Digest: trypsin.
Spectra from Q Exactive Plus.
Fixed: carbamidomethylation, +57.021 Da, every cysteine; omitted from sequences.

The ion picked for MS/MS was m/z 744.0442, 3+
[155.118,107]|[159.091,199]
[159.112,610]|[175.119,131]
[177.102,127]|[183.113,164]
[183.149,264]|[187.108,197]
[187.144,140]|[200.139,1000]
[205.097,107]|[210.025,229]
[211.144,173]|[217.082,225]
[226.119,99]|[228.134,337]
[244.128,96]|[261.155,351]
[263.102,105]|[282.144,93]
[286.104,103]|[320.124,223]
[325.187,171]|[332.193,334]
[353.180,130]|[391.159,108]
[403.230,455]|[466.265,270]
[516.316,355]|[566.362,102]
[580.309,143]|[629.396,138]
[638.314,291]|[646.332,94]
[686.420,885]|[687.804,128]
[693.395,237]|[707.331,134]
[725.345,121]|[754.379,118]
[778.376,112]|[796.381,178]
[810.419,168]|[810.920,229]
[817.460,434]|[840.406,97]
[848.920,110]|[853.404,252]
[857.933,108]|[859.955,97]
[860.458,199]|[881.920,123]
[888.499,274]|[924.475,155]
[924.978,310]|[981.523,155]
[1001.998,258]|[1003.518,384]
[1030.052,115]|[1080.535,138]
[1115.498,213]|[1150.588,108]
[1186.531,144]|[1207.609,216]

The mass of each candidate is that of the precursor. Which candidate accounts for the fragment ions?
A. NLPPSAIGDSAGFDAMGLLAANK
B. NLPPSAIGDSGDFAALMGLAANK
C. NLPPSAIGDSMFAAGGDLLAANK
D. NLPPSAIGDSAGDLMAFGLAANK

A
Series b and y, matched ions: 17 for A, 11 for B, 10 for C and 12 for D.

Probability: 0.99
Assigned peaks:
y(2)	261.155
y(3)	332.193
y(4)	403.230
y(5)	516.316
y(6)	629.396
y(7)	686.420
y(8)	817.460
y(9)	888.499
y(10)	1003.518
y(11)	1150.588
y(12)	1207.609
y(21)^2+	1001.998
b(2)	228.134
b(3)	325.187
b(6)	580.309
b(7)	693.395
b(12)	1080.535
y(2)-NH3	244.128
a(2)	200.139
internal GF-CO	177.102
internal LP-CO	183.149
internal GF	205.097
internal LP	211.144
internal FD	263.102
internal PPS	282.144
internal GFD	320.124
internal PPSA	353.180
internal AGFD	391.159
internal PPSAI	466.265